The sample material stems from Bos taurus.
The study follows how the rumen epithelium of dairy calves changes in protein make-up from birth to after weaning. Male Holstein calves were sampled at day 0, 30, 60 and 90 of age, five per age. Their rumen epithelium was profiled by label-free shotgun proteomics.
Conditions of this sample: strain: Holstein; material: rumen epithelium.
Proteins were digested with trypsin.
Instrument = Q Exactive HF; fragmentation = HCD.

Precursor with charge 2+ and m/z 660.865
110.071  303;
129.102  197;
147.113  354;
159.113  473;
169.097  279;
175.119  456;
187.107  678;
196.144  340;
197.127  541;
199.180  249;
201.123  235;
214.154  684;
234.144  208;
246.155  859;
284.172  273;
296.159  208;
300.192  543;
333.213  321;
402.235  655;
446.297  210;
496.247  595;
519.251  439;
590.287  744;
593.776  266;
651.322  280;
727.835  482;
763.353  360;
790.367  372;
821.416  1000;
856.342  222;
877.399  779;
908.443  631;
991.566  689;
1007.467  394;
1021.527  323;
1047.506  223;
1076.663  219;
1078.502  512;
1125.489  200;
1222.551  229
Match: SVIISPLDPDHK
Estimated probability: 0.99
Modified residues: none; Elemental formula: C59H97N15O19; Theoretical neutral mass: 1319.7085 Da; Matched intensity: 33%; Observed mass: 1319.715 Da; Residues whose order the peaks leave open: S1-V2, P6-D8, P9-D10
Fragment ions: 147.113 y1 | 284.172 y2 | 496.247 y4 | 821.416 y7 | 908.443 y8 | 1021.527 y9 | 187.107 b2 | 300.192 b3 | 129.102 y1-18 | 169.097 b2-18 | 159.113 a2 | 110.071 imm(H)
Apparently also in the isolation window: APAIRPGGTLGLSEAAASDAR, 3+, precursor 661.02. Ions: 175.119 y1 | 246.155 y2 | 519.251 y5 | 590.287 y6 | 790.367 y8 | 877.399 y9 | 991.566 b11 | 1047.506 y11